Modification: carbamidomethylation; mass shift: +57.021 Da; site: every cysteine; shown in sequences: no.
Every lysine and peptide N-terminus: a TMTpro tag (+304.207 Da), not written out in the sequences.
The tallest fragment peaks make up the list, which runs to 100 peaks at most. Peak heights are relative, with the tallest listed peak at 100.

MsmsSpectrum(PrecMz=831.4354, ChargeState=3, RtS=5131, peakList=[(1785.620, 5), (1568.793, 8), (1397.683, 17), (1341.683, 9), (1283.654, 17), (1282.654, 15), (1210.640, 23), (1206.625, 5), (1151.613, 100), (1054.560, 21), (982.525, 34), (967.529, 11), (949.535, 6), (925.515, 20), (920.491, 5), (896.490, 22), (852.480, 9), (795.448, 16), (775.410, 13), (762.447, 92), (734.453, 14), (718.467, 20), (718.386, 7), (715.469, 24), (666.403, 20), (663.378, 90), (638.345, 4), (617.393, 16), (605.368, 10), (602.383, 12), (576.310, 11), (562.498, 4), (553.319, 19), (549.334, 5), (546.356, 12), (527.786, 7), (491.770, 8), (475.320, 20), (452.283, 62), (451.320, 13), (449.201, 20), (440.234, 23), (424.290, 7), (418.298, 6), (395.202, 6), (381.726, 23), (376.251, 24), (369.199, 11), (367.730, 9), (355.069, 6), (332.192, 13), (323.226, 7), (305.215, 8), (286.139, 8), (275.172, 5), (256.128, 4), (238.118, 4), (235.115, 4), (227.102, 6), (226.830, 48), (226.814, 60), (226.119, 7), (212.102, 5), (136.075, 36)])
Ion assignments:
| m/z | ion |
|---|---|
| 369.199 | y3 +HGR |
| 440.234 | y4 +A |
| 553.319 | y5 +I |
| 666.403 | y6 +L |
| 795.448 | y7 +E |
| 896.490 | y8 +T |
| 967.529 | y9 +A |
| 1054.560 | y10 +S |
| 527.786 | y10^2+ |
| 1151.613 | y11 +P |
| 576.310 | y11^2+ |
| 1282.654 | y12 +M |
| 1397.683 | y13 +D |
| 452.283 | b1 +F |
| 549.334 | b2 +P |
| 663.378 | b3 +N |
| 762.447 | b4 +V |
| 925.515 | b5 +Y |
| 982.525 | b6 +G |
| 1210.640 | b8 +ID |
| 1341.683 | b9 +M |
| 424.290 | a1 |
| 734.453 | a4 |
| 212.102 | internal-PN |
| 238.118 | internal-PSA-H2O |
| 256.128 | internal-PSA |
| 286.139 | internal-GID |
| 449.201 | internal-YGID |
| 136.075 | immonium Y |
| 305.215 | tag ion |
| 1283.654 | y12 M+1 |
Suggested sequence: FPNVYGIDMPSATELIAHGR
Confidence in the match: secure
Elemental formula: C106[13C]7H175N27[15N]2O32S; Theoretical neutral mass: 2491.2854 Da; Precursor error: -0.4 ppm; Explained intensity: 64%; Neutral mass: 2491.284 Da

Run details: Cleaved with trypsin. The peptides were measured on Orbitrap Fusion Lumos.